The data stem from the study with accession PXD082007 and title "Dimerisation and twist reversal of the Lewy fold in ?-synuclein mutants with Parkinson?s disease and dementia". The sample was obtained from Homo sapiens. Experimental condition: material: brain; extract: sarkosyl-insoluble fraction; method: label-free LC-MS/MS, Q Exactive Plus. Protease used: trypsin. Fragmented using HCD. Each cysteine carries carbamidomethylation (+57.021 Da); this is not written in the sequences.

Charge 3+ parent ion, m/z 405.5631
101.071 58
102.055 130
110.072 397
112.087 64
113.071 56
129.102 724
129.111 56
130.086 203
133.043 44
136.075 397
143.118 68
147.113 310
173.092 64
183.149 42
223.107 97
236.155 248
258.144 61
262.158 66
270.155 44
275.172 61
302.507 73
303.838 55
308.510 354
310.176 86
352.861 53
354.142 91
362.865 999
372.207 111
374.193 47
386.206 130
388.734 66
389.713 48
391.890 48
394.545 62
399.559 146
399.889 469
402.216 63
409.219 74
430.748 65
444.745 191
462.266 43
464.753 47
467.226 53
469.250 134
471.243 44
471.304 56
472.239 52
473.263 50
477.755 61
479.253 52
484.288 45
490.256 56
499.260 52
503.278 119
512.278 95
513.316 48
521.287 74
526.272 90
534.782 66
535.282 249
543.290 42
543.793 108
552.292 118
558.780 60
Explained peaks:
mz,ion
129.102,y1-H2O
399.889,parent-NH3³⁺
136.075,imm. Y
147.113,y1
130.086,y1-NH3
444.745,b7-NH3²⁺
399.559,parent-H2O³⁺
102.055,imm. E
526.272,b8-NH3²⁺
310.176,y2
534.782,b8²⁺
388.734,b6²⁺
262.158,b4²⁺
112.087,imm. R-NH3
473.263,y7²⁺
464.753,y7-NH3²⁺
270.155,b2
Peptide: [+42.0106]-ARPRPREYK (fairly high)
Chemical formula: C53H87N19O14; Theoretical neutral mass: 1213.6680 Da; Explained intensity: 38%; Bonds covered: 5 of 8; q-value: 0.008; Protein match: Hepatoma-derived growth factor-related protein 3 (HDGFL3, Q9Y3E1); Residues: 2-10; Observed mass: 1213.667 Da